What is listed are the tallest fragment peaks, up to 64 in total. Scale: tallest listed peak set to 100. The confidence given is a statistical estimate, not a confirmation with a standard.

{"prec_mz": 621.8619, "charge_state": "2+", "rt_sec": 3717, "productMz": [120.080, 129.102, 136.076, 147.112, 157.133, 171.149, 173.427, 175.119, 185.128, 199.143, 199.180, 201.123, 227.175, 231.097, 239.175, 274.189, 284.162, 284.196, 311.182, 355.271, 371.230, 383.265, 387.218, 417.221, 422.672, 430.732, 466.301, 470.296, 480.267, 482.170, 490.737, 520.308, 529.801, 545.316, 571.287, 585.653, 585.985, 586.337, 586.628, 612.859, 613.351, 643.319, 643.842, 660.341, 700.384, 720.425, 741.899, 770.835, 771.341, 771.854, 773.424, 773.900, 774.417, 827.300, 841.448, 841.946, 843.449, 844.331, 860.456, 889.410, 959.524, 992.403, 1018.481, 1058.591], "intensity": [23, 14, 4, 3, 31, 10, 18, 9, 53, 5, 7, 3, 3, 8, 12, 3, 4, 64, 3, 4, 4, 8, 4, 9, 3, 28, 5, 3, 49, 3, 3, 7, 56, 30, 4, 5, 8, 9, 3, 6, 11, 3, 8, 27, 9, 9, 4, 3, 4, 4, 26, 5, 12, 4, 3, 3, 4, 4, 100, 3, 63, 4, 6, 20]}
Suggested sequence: ALVVSLDKNAGR
Probability: 99%
Also possible: n/a
PTMs: none; Formula: C53H95N17O17; Precursor mass error: +0.1 ppm; Bond coverage: 9 of 11; Organism: [Clostridium] asparagiforme; Precursor neutral mass: 1241.709 Da; Order not fixed by the main ion series: N9-G11
Peak identities:
175.12  y1
417.22  y4
545.32  y5
660.34  y6
773.42  y7
387.22  y7^2+
860.46  y8
430.73  y8^2+
959.52  y9
480.27  y9^2+
1058.59  y10
529.80  y10^2+
586.34  y11^2+
185.13  b2
284.20  b3
383.27  b4
470.30  b5
643.32  y6-17
157.13  a2
355.27  a4
612.86  precursor-18^2+
613.35  precursor-17^2+
171.15  internal-VV-28
199.14  internal-VV
201.12  internal-SL

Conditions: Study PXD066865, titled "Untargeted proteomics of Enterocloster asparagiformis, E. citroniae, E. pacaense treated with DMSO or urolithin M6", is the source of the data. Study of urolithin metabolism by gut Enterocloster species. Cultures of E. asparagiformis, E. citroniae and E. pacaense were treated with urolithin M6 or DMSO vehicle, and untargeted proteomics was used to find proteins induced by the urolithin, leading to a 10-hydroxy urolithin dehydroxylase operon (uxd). Experimental condition: material: cell lysate; treatment: vehicle (DMSO); time: 4 h. Proteolytic enzyme: trypsin. Spectrometer: Orbitrap Fusion.